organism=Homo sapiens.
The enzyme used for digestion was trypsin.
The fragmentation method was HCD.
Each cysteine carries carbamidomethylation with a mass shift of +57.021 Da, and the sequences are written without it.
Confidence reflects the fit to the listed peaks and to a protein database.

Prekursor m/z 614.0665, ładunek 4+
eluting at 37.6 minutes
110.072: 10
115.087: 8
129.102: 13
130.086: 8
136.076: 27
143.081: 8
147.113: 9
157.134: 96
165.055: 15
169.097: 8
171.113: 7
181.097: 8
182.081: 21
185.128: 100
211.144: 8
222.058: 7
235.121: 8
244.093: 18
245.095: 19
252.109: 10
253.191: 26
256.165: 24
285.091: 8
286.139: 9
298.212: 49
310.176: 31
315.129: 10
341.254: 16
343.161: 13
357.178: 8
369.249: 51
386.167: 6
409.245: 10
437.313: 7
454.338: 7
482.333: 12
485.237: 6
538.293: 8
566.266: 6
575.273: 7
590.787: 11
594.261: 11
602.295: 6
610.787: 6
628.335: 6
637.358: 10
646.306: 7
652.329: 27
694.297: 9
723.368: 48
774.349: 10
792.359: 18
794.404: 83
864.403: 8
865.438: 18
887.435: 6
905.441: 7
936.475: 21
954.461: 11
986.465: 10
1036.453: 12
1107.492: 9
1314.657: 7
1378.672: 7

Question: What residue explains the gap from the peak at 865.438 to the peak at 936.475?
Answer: It works out to 71.037, which fits alanine (A) (residue mass 71.037).

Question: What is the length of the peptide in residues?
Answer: It has 24 residues.

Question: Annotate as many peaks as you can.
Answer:
147.113	y1 +K
310.176	y2 +Y
409.245	y3 +V
652.329	y5 +NE
723.368	y6 +A
794.404	y7 +A
865.438	y8 +A
936.475	y9 +A
590.787	y11++ +PM(+15.99)
1378.672	y13 +PT
986.465	y19++
185.128	b2 +LA
298.212	b3 +I
369.249	b4 +A
482.333	b5 +L
129.102	y1-H2O
130.086	y1-NH3
954.461	y19-CH4SO++
157.134	a2
341.254	a4
454.338	a5
115.087	int AA-CO
143.081	int AA
171.113	int LG
235.121	int HP
244.093	int NE
245.095	int PM(+15.99)
252.109	int NH
256.165	int AIA
286.139	int LGD
315.129	int ANE
343.161	int NEV
357.178	int ALGD
386.167	int AANE
110.072	imm(H)
136.076	imm(Y)

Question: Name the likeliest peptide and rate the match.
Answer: LAIALGDAVNHPTPM(+15.99)AAAANEVYK (99%)

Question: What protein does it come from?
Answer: Cytokine-like nuclear factor N-PAC (GLYR1, Q49A26), residues 509 to 532.

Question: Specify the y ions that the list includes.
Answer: y1, y2, y3, y5, y6, y7, y8, y9, y11, y13 and y19.

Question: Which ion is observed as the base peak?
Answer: Peak at m/z 185.128, assigned b2: the first 2 residues (LA), charge 1+.